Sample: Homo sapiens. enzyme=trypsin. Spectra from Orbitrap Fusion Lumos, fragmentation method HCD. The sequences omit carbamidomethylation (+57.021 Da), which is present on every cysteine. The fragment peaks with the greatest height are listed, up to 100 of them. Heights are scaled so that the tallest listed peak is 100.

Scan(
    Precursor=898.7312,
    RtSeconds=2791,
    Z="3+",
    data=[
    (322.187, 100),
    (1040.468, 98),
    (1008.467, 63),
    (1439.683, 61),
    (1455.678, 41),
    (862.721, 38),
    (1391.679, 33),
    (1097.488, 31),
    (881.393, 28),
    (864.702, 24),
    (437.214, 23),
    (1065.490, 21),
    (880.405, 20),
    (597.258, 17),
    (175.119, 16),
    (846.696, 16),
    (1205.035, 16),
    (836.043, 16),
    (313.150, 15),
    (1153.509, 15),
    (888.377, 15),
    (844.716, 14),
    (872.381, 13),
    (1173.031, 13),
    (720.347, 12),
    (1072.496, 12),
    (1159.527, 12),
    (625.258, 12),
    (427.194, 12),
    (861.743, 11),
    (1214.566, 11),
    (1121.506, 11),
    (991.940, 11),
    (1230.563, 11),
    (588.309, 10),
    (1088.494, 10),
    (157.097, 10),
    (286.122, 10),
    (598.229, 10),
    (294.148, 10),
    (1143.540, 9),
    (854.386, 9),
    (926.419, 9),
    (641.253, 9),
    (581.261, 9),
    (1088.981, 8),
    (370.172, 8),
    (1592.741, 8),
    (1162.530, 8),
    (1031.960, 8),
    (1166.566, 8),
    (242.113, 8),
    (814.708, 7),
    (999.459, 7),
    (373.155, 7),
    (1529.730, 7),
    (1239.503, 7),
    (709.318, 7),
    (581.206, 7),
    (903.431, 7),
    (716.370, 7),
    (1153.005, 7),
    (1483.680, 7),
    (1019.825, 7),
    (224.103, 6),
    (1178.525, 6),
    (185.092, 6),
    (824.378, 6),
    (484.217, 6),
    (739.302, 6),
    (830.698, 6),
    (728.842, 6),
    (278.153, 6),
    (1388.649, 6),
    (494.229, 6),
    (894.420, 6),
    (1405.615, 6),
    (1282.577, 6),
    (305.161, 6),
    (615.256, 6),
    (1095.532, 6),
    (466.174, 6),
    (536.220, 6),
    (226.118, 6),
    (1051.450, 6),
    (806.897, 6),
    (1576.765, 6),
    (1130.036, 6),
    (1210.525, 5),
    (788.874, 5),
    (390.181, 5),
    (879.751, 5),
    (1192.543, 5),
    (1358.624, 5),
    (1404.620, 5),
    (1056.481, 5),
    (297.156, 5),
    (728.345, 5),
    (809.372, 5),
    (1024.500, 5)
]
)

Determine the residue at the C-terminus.
K, lysine.

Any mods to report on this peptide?
Modified: yes (oxidation on M9).

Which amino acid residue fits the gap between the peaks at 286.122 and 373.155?
They sit 87.033 apart, and that matches serine (S) (residue mass 87.032).

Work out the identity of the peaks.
{"278.153": "y2", "494.229": "y4", "581.261": "y5", "709.318": "y6", "872.381": "y7", "1072.496": "y9", "1143.540": "y10", "1214.566": "y11", "1439.683": "y13", "720.347": "y13 2+", "788.874": "y14 2+", "926.419": "y16 2+", "991.940": "y17 2+", "1040.468": "y18 2+", "1097.488": "y19 2+", "1205.035": "y21 2+", "836.043": "y22 3+", "286.122": "b3", "373.155": "b4", "615.256": "b6", "894.420": "y16-CH4SO 2+", "1008.467": "y18-CH4SO 2+", "1031.960": "y18-NH3 2+", "1065.490": "y19-CH4SO 2+", "1088.494": "y19-H2O 2+", "1088.981": "y19-NH3 2+", "1153.005": "y20-NH3 2+", "1173.031": "y21-CH4SO 2+", "598.229": "b6-NH3", "224.103": "GPS-H2O internal", "242.113": "GPS internal", "297.156": "PQA internal", "313.150": "PSQ internal", "370.172": "GPSQ internal", "427.194": "PSQN internal", "641.253": "PMM[Oxidation]QH internal", "1153.509": "y20-NH3 2+ isotope"}

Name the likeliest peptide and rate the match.
1) MGPSQNPMM[Oxidation]QHPQAASIYQSSEMK, high
2) MGPSQNPM[Oxidation]MQHPQAASIYQSSEMK, very low
Too few site-determining ions to place the modification firmly.